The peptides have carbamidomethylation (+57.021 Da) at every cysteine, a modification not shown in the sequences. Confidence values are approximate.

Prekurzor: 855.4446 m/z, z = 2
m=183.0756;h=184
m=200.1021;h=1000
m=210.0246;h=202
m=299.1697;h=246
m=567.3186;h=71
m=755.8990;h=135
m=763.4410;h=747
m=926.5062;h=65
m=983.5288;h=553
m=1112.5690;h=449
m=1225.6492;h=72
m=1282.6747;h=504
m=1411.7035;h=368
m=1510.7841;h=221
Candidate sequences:
#1 AQVEGLEGYPVYTRK - 0.99
Calculated monoisotopic mass: 1708.8784 Da | Precursor mass error: -2.2 ppm | Intensity explained: 96% | Bonds covered: 9 of 14 | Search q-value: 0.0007 | Protein: Bifunctional protein PutA (putA, Q88D80) | Measured neutral mass: 1708.875 Da | Order not shown by the fragments: A1-Q2, P10-V11, Y12-K15
Fragment matches: 183.08 is b2-NH3; 200.10 is b2; 299.17 is b3; 567.32 is y4; 755.90 is y13(2+); 763.44 is y6; 926.51 is y7; 983.53 is y8; 1112.57 is y9; 1225.65 is y10; 1282.67 is y11; 1411.70 is y12; 1510.78 is y13

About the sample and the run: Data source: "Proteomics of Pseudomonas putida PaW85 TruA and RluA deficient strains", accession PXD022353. Organism: Pseudomonas putida KT2440. The sample: strain: PaW85 (KT2440 isogenic); material: whole cells; genotype: rluA deletion; medium: M9 glucose + casamino acids; time: mid-log phase. Peptides were produced with trypsin as the protease. Instrument | LTQ Orbitrap XL.